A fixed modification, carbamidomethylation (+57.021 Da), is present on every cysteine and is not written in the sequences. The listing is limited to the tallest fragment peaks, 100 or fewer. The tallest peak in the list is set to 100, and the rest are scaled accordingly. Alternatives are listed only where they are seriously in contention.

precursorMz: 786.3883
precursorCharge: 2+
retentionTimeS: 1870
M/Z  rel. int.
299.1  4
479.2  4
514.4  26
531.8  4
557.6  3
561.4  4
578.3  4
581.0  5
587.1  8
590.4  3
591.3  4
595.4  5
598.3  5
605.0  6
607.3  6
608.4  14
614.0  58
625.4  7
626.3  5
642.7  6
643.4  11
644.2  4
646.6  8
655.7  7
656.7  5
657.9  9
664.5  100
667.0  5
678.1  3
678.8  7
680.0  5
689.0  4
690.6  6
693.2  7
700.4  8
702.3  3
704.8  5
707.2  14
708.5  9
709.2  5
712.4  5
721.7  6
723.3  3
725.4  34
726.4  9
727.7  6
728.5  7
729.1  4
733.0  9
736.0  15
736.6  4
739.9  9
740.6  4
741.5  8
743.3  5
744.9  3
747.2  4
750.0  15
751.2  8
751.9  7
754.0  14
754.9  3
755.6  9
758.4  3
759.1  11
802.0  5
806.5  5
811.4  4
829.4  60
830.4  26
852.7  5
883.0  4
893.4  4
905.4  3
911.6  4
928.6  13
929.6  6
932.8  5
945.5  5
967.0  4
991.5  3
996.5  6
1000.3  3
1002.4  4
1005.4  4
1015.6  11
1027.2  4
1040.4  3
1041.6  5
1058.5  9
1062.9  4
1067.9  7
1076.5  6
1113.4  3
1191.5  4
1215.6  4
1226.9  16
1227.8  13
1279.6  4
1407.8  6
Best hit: EDTPNSVWEPAKAK, 99%
PTMs: none | Elemental formula: C69H106N18O24 | Precursor mass error: -0.4 ppm | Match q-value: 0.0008 | Protein match: Complement C1s subcomponent (C1S, P09871) | Protein positions: 297-310 | Neutral mass: 1570.762 Da | Order not shown by the fragments: E1-D2, P4-N5, P10-K14
Explained peaks:
514.4 → y5
614.0 → y11++
625.4 → y6-H2O
643.4 → y6
664.5 → y12++
725.4 → b7-H2O
743.3 → b7
811.4 → y7-H2O
829.4 → y7
830.4 → y7 13C
928.6 → y8
1015.6 → y9
1040.4 → b9-H2O
1058.5 → b9
1226.9 → y11
1227.8 → y11 13C
1407.8 → b13-H2O

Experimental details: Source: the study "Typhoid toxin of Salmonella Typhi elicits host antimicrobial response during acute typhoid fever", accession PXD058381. Organism of origin: Homo sapiens. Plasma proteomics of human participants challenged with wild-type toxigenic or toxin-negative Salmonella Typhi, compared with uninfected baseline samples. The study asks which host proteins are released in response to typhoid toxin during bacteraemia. Conditions of this sample: material: blood plasma, immunodepleted of 14 abundant proteins. Digestion protease: trypsin. MS2 spectra: CID, acquired on LTQ Orbitrap Elite. The fragment scans are low resolution (about ±0.5 m/z).